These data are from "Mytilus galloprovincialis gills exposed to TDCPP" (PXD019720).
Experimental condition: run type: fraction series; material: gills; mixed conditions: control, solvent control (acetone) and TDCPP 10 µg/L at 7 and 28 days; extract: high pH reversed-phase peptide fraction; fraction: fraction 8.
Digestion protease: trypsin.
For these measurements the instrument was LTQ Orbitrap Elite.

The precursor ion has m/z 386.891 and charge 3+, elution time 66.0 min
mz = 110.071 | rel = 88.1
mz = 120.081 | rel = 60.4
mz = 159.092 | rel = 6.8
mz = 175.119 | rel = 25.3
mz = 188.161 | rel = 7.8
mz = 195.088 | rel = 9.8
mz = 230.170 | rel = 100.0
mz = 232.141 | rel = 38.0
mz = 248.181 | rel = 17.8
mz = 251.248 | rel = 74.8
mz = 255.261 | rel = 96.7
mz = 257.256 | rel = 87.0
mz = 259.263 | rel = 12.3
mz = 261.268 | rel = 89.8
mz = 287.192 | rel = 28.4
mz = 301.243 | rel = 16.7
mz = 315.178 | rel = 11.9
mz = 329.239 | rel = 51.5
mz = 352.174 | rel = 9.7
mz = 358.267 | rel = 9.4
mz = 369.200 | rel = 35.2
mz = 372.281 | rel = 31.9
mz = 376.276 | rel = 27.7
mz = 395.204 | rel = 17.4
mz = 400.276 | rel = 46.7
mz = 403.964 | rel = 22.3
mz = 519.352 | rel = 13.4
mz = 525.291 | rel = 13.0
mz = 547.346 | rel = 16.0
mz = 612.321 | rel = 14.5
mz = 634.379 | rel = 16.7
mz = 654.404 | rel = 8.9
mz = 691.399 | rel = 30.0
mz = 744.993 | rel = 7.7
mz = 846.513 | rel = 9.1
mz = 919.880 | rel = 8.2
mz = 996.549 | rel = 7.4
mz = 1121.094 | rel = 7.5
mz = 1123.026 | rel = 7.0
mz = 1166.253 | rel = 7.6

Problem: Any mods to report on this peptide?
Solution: Yes, the peptide is modified: a TMT 6/10/11-plex tag on the N-terminus.

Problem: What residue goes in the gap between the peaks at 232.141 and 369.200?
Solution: The two peaks differ by 137.059; this matches histidine (H), residue mass 137.059.

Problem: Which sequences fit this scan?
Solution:
1. [+229.1629]-GLFSGVHGR (firm, 99%)

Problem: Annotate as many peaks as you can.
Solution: 175.12: y1 +R; 232.14: y2 +G; 369.20: y3 +H; 525.29: y5 +GV; 612.32: y6 +S; 287.19: b1 +[+229.1629]-G; 400.28: b2 +L; 547.35: b3 +F; 634.38: b4 +S; 691.40: b5 +G; 352.17: y3-NH3; 372.28: a2; 519.35: a3; 110.07: Imm-H; 120.08: Imm-F; 230.17: cleaved tag

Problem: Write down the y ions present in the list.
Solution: y1, y2, y3, y5 and y6.

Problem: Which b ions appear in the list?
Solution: b1, b2, b3, b4 and b5.

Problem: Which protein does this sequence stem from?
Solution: Structural maintenance of chromosomes protein (MGAL_10B028162, A0A8B6FDQ4), residues 511 to 519.

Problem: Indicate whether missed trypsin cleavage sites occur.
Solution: Missed sites: 0.